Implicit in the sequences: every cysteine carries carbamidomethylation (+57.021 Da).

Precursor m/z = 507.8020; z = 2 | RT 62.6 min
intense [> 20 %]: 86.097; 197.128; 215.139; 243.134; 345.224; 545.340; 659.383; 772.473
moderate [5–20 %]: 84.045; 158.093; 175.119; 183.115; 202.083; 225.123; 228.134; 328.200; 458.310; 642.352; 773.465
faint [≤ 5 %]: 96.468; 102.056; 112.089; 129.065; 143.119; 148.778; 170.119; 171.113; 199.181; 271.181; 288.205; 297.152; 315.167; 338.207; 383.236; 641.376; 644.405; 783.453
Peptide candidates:
#1 ELINSLGLR | almost certain, 99%
Molecular formula: C44H79N13O14; Error: +2.5 ppm; Backbone bonds with an ion: 7 of 8; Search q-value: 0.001; Protein: Small ribosomal subunit protein uS15 (rpsO, Q97PI9); Measured neutral mass: 1013.589 Da
Assigned peaks: 84.045 (E-H2O immonium), 86.097 (L/I immonium), 102.056 (a1), 143.119 (internal LG-CO), 158.093 (y1-NH3), 171.113 (internal LG), 175.119 (y1), 202.083 (internal NS), 215.139 (a2), 225.123 (b2-H2O), 228.134 (internal IN), 243.134 (b2), 288.205 (y2), 315.167 (internal INS), 328.200 (y3-NH3), 338.207 (b3-H2O), 345.224 (y3), 458.310 (y4), 545.340 (y5), 641.376 (y6-H2O), 642.352 (y6-NH3), 659.383 (y6), 772.473 (y7)

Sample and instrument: Biological source: Streptococcus pneumoniae TIGR4. The study checks for ribosomal protein bL27 and its N-terminal processing in purified 70S ribosomes of Streptococcus pneumoniae. Ribosomes from wild-type TIGR4 are compared with those from a TIGR4 mutant lacking the Prp protease, one run each. Sample conditions: strain: TIGR4; material: purified 70S ribosome; genotype: wild type; extract: in-gel trypsin digest, three gel slices. Protein digestion was performed with trypsin. Instrument = Q Exactive HF.